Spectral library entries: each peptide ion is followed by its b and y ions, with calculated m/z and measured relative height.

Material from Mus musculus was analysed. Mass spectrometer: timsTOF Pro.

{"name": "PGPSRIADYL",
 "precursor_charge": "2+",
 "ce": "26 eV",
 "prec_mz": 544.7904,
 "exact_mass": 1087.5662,
 "masses": [295.165,410.192,495.267,594.313,608.352,679.389,750.414,794.416,837.446,934.499,957.479,991.521],
 "heights": [99,26,37,31,50,28,45,84,34,44,100,84],
 "annotation": ["y(2)","y(3)","b(5)","y(5)","b(6)","b(7)","y(6)","b(8)","y(7)","y(8)","b(9)","y(9)"]}

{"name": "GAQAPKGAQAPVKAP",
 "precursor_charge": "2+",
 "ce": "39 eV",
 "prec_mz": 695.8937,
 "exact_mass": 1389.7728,
 "masses": [315.203,328.162,425.214,511.324,553.309,610.331,681.368,809.426,838.478,880.464,977.516,1063.626,1076.585],
 "heights": [76,38,38,46,100,22,30,45,25,98,29,19,27],
 "annotation": ["y(3)","b(4)","b(5)","y(5)","b(6)","b(7)","b(8)","b(9)","y(9)","b(10)","b(11)","y(11)","b(12)"]}

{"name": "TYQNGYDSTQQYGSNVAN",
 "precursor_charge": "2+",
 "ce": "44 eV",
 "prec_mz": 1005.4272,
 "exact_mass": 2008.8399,
 "masses": [303.166,393.177,417.209,504.241,507.220,561.263,564.241,724.326,727.305,842.332,852.385,929.364,980.443,1030.411,1081.491],
 "heights": [44,59,89,40,48,100,42,88,56,42,32,8,68,43,31],
 "annotation": ["y(3)","b(3)","y(4)","y(5)","b(4)","y(6)","b(5)","y(7)","b(6)","b(7)","y(8)","b(8)","y(9)","b(9)","y(10)"]}

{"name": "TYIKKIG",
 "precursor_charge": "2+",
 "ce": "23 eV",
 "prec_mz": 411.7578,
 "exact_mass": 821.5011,
 "masses": [317.218,378.202,445.313,506.297,558.397,634.392,721.461,747.476],
 "heights": [35,35,45,12,100,24,40,23],
 "annotation": ["y(3)","b(3)","y(4)","b(4)","y(5)","b(5)","y(6)","b(6)"]}

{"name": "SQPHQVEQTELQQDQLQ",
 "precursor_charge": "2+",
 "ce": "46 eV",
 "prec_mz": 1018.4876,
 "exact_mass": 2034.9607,
 "masses": [313.151,388.219,450.210,503.246,578.268,631.305,677.337,759.363,806.379,872.447,934.438,1001.490,1035.485,1102.537],
 "heights": [46,49,23,43,74,46,38,100,43,9,53,37,20,8],
 "annotation": ["b(3)","y(3)","b(4)","y(4)","b(5)","y(5)","b(6)","y(6)","b(7)","y(7)","b(8)","y(8)","b(9)","y(9)"]}

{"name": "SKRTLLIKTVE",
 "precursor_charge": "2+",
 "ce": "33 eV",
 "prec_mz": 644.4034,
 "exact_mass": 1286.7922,
 "masses": [348.177,372.235,473.283,476.271,586.367,589.356,699.451,702.440,812.535,815.524,940.630],
 "heights": [21,39,69,66,31,28,100,22,47,41,51],
 "annotation": ["y(3)","b(3)","b(4)","y(4)","b(5)","y(5)","b(6)","y(6)","b(7)","y(7)","b(8)"]}